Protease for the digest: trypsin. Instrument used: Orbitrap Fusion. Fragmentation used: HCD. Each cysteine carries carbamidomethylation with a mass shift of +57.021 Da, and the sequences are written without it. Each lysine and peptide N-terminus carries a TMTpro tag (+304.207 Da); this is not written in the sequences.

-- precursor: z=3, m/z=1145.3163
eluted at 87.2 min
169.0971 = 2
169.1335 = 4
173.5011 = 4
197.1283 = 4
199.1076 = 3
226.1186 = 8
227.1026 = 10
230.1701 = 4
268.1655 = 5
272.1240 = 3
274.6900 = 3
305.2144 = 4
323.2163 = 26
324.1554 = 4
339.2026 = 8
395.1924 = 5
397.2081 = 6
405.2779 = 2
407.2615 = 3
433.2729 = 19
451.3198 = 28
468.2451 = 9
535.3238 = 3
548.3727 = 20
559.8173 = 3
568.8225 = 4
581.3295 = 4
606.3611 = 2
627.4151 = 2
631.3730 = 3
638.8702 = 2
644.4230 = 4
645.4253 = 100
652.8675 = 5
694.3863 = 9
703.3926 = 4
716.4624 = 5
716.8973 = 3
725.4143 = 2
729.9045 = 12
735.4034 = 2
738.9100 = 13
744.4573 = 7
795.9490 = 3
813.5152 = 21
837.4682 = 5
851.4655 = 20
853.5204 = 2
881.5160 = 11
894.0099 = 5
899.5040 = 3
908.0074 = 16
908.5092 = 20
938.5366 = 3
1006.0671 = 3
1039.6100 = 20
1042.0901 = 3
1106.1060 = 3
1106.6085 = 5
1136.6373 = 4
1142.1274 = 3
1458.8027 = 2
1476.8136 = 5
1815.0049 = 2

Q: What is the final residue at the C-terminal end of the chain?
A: Lysine [K].

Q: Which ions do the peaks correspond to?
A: 451.3198: y1, 548.3727: y2, 274.6900: y2^2, 645.4253: y3, 323.2163: y3^2, 716.4624: y4, 813.5152: y5, 407.2615: y5^2, 1039.6100: y7, 433.2729: b1, 631.3730: b3, 744.4573: b4, 881.5160: b5, 938.5366: b6, 1136.6373: b8, 568.8225: b8^2, 652.8675: b10^2, 703.3926: b11^2, 1476.8136: b12, 738.9100: b12^2, 851.4655: b14^2, 1815.0049: b15, 908.0074: b15^2, 1006.0671: b17^2, 1106.1060: b19^2, 627.4151: y3-H2O, 559.8173: b8-H2O^2, 694.3863: b11-H2O^2, 1458.8027: b12-H2O, 729.9045: b12-H2O^2, 405.2779: a1, 853.5204: a5, 169.0971: internal-PA, 169.1335: internal-PV-CO, 197.1283: internal-PV, 199.1076: internal-PT, 226.1186: internal-PQ, 227.1026: internal-PE, 268.1655: internal-PVA, 272.1240: internal-AEA, 324.1554: internal-PEP, 339.2026: internal-PQL, 395.1924: internal-PEPA, 397.2081: internal-PVAE, 468.2451: internal-PTPAT, 535.3238: internal-PQLPV, 581.3295: internal-PVAEAL, 606.3611: internal-PQLPVA, 305.2144: cleaved tag, 908.5092: b15^2 13C, 1106.6085: b19^2 13C

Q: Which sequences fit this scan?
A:
* QPTLHGPTPATAPQLPVAEALPEPAPPK - secure

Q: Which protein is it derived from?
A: Protein piccolo (Pclo, Q9JKS6), residues 661 to 688.